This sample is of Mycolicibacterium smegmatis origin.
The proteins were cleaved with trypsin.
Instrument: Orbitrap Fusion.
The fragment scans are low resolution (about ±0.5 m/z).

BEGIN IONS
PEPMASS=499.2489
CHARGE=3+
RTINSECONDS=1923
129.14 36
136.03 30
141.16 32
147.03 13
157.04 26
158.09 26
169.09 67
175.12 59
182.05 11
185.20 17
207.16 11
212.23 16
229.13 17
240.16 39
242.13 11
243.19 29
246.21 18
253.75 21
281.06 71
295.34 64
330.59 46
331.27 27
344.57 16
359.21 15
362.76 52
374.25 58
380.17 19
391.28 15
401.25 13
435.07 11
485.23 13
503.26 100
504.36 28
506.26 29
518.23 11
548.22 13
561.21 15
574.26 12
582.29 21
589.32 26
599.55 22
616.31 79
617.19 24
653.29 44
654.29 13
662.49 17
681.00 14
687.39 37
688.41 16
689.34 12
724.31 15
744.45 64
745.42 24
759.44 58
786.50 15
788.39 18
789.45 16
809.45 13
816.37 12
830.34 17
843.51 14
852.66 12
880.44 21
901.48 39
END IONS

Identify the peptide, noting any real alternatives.
* AYRDM[Oxidation]VGALEQAR: 99%

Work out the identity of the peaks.
- 136.03: imm(Y)
- 158.09: y1-NH3
- 175.12: y1
- 207.16: a2
- 229.13: y2-NH3
- 246.21: y2
- 253.75: b4++
- 374.25: y3
- 391.28: b3
- 485.23: y4-H2O
- 503.26: y4
- 504.36: y4 iso1
- 506.26: b4
- 616.31: y5
- 617.19: y5 iso1
- 653.29: b5
- 654.29: b5 iso1
- 687.39: y6
- 688.41: y6 iso1
- 744.45: y7
- 745.42: y7 iso1
- 809.45: b7
- 843.51: y8
- 880.44: b8

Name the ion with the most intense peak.
That peak, m/z 503.26, is y4: the last 4 residues (EQAR), charge 1+.

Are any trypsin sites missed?
Missed cleavages: 1; C-terminal to R3.

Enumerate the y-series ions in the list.
y1, y2, y3, y4, y5, y6, y7 and y8.